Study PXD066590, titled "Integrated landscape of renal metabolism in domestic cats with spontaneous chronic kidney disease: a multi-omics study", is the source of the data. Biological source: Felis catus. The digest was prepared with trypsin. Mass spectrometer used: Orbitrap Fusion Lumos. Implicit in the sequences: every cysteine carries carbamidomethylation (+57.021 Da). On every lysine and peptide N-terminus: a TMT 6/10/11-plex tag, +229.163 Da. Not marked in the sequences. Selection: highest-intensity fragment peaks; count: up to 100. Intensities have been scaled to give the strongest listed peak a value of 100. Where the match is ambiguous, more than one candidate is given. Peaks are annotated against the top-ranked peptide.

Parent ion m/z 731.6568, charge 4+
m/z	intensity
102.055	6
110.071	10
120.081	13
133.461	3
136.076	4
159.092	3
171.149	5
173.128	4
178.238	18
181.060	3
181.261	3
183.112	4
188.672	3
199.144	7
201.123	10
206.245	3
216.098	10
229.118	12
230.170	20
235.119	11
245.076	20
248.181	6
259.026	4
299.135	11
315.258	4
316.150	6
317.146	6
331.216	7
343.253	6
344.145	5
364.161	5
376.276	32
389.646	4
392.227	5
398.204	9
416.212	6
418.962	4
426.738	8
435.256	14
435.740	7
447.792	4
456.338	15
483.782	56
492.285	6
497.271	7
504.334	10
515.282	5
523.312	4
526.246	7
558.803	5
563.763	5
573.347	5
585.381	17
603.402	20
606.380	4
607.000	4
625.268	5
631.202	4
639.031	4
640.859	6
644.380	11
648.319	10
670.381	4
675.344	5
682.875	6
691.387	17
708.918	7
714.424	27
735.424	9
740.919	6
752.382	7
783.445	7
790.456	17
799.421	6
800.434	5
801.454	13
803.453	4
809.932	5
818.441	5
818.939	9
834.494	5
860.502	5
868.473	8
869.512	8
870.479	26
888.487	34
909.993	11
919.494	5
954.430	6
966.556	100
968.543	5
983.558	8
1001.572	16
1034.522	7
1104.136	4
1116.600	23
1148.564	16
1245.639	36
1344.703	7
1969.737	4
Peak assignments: y1 +K at 376.276 | y2 +Q at 504.334 | y3 +V at 603.402 | y5 +HE at 869.512 | y5++ at 435.256 | y6 +P at 966.556 | y6++ at 483.782 | y9++ +NTV at 640.859 | y10++ +T at 691.387 | y11++ +V at 740.919 | y12++ +V at 790.456 | b1 +L at 343.253 | b2 +I at 456.338 | b3 +E at 585.381 | b4 +E at 714.424 | b5 +S at 801.454 | b6 +S at 888.487 | b7 +I at 1001.572 | b8 +D at 1116.600 | b9 +E at 1245.639 | b10 +V at 1344.703 | y5-NH3++ at 426.738 | y10-NH3++ at 682.875 | b5-H2O at 783.445 | b6-H2O at 870.479 | b7-H2O at 983.558 | a1 at 315.258 | internal VV-CO at 171.149 | internal SI-CO at 173.128 | internal SI-H2O at 183.112 | internal VV at 199.144 | internal SI at 201.123 | internal TN at 216.098 | internal ID at 229.118 | internal PH at 235.119 | internal DE at 245.076 | internal TNT-H2O at 299.135 | internal SID at 316.150 | internal TNT at 317.146 | internal DEV at 344.145 | internal PHE at 364.161 | internal VTNT at 416.212 | imm E at 102.055 | imm H at 110.071 | intact tag at 230.170
Best match: LIEESSIDEVVVTNTVPHEVQK
Estimated confidence: near certain
Alternatives: none found
PTMs: only the fixed ones; Molecular formula: C123[13C]8H217N29[15N]2O43; Theoretical neutral mass: 2922.5956 Da; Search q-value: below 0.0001; Organism: Felis catus; Order taken from the database: N14-V16, H18-E19